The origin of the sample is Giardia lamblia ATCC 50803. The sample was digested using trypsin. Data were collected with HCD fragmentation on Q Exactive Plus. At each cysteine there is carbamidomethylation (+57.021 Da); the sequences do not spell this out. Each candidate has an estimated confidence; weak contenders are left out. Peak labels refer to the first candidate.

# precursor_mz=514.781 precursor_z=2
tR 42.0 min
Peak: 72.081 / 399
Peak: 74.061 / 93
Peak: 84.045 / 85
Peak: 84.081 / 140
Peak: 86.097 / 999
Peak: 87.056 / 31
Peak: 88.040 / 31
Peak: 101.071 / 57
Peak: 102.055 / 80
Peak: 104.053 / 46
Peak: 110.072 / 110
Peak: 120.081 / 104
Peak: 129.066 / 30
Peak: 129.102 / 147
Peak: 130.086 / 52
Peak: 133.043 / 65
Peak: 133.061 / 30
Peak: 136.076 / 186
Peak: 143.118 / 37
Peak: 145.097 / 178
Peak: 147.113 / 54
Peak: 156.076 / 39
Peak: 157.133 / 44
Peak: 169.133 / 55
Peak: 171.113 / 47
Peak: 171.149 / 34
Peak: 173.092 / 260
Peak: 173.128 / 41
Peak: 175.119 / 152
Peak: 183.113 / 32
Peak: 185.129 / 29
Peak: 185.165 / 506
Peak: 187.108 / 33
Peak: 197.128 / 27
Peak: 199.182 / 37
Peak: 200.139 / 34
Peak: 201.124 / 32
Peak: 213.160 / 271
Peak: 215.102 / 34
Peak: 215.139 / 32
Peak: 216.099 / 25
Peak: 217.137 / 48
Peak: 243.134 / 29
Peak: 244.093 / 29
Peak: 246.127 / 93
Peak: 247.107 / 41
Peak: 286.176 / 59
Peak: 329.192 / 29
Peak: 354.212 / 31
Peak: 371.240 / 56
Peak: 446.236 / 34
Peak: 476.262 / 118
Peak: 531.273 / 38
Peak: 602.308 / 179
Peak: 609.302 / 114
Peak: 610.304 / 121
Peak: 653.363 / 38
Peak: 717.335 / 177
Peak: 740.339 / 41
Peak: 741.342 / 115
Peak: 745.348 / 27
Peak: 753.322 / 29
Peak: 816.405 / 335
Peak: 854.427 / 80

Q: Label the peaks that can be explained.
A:
| m/z | ion |
|---|---|
| 175.119 | y1 |
| 371.240 | y3 |
| 531.273 | y4 |
| 602.308 | y5 |
| 717.335 | y6 |
| 816.405 | y7 |
| 213.160 | b2 |
| 354.212 | y3-NH3 |
| 185.165 | a2 |
| 169.133 | internal PV-CO |
| 187.108 | internal VD-CO |
| 197.128 | internal PV |
| 215.102 | internal VD |
| 72.081 | V immonium |
| 86.097 | L/I immonium |
| 88.040 | D immonium |
| 133.043 | C(cam) immonium |

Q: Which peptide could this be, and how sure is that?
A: LVVDACPVR
Confidence: firm

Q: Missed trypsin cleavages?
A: Count: 0.